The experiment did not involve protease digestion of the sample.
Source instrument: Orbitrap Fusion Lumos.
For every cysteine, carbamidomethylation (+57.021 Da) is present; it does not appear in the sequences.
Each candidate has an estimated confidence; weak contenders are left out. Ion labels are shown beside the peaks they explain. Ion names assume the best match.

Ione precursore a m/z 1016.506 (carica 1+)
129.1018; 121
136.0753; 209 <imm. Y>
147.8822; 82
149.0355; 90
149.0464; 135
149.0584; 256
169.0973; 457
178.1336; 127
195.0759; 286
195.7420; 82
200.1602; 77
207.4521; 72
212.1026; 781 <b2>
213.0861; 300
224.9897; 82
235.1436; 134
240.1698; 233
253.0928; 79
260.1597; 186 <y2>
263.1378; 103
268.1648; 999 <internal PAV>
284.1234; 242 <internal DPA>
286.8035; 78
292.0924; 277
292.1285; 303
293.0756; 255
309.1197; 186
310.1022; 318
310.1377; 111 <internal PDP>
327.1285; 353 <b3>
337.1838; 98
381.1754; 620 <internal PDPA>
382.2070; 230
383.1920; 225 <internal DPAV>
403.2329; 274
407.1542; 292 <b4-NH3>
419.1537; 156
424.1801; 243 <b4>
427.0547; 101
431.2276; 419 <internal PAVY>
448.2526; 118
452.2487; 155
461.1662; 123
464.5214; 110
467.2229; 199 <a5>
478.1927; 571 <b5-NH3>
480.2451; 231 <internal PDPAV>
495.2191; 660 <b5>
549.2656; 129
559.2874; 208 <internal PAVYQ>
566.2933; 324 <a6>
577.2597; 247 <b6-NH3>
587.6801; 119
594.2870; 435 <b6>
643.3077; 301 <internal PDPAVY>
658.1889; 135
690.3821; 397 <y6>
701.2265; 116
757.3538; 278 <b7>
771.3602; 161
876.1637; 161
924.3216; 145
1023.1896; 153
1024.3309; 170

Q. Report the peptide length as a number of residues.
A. 9 residues.

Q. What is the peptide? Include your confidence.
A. NPDPAVYQL [very high, 99%]

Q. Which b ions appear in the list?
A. b2, b3, b4, b5, b6 and b7.